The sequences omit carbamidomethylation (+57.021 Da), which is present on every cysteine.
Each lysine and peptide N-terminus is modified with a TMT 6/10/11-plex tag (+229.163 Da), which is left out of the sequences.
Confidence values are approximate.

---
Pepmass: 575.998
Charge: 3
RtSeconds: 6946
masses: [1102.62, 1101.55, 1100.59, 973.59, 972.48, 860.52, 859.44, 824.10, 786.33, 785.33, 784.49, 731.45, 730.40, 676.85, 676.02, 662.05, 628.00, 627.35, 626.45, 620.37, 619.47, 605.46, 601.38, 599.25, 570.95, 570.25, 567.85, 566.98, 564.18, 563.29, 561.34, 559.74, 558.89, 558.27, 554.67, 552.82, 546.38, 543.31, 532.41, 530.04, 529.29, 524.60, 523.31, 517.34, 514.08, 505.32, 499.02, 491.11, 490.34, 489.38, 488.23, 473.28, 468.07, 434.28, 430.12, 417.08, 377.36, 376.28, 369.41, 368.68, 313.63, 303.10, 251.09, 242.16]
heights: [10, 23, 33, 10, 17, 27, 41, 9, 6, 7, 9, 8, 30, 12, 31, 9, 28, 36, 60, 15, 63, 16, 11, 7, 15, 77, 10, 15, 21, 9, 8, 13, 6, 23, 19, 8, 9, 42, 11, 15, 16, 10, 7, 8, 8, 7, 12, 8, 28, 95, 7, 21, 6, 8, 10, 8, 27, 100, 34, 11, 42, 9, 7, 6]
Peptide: ELEEELQHLK [almost certain, 99%]
Mods: only the fixed ones | Molecular formula: C71[13C]8H130N16[15N]2O24 | Share of listed intensity explained: 60% | Backbone bonds with an ion: 8 of 9 | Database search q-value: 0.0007 | Order not shown by the fragments: E1-L2
Identified fragments: 313.63 y3 2+, 376.28 y1, 377.36 y1 isotope, 430.12 b5 2+, 434.28 y5 2+, 489.38 y2, 490.34 y2 isotope, 499.02 y6 2+, 563.29 y7 2+, 570.25 p-H2O 3+, 601.38 b3, 619.47 b8 2+, 626.45 y3, 628.00 y8 2+, 676.02 b9 2+, 730.40 b4, 731.45 b4 isotope, 859.44 b5, 860.52 b5 isotope, 972.48 b6, 973.59 b6 isotope, 1100.59 b7, 1101.55 b7 isotope

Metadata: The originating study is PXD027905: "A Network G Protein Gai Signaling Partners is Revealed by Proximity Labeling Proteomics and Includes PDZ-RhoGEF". The biological material was derived from Homo sapiens. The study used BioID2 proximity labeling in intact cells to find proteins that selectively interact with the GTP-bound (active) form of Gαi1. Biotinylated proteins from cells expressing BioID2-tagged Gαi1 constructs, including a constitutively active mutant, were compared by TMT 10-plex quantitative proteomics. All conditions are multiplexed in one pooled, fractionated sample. Protein digestion was performed with trypsin. Instrument used: Orbitrap Fusion. Fragmentation used: CID. Fragment masses are of low resolution, good to about 0.5 m/z.